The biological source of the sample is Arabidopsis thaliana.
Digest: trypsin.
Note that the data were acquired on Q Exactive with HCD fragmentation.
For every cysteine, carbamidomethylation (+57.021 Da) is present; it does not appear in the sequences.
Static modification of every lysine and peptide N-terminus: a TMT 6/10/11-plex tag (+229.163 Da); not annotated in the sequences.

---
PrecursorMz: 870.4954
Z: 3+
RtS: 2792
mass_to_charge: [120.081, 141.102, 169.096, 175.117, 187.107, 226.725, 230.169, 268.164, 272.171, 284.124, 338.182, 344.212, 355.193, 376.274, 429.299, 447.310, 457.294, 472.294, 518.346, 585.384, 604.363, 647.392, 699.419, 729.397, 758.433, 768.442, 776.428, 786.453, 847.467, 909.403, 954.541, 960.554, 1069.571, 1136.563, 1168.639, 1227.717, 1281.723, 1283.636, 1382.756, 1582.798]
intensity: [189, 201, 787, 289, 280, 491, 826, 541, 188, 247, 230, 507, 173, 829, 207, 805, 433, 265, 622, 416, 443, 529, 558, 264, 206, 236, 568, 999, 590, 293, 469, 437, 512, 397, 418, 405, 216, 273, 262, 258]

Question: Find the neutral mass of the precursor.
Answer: A neutral mass of 2608.464 Da follows from (m/z − 1.00728) × 3.

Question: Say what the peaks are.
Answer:
- 376.27: y1 +K
- 447.31: y2 +A
- 518.35: y3 +A
- 647.39: y4 +E
- 776.43: y5 +E
- 847.47: y6 +A
- 960.55: y7 +L
- 1227.72: y10 +PAV
- 472.29: b2 +EL
- 585.38: b3 +I
- 699.42: b4 +N
- 786.45: b5 +S
- 954.54: b7 +PA
- 1069.57: b8 +N[Deamidated]
- 1168.64: b9 +V
- 1281.72: b10 +L
- 1382.76: b11 +T
- 429.30: y2-H2O
- 758.43: y5-H2O
- 768.44: b5-H2O
- 141.10: int(PA-CO)
- 169.10: int(PA)
- 268.16: int(PAV)
- 284.12: int(PAN[Deamidated])
- 230.17: whole tag

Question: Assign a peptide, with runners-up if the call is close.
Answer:
  ELINSPAN[Deamidated]VLTPAVLAEEAAK | 0.99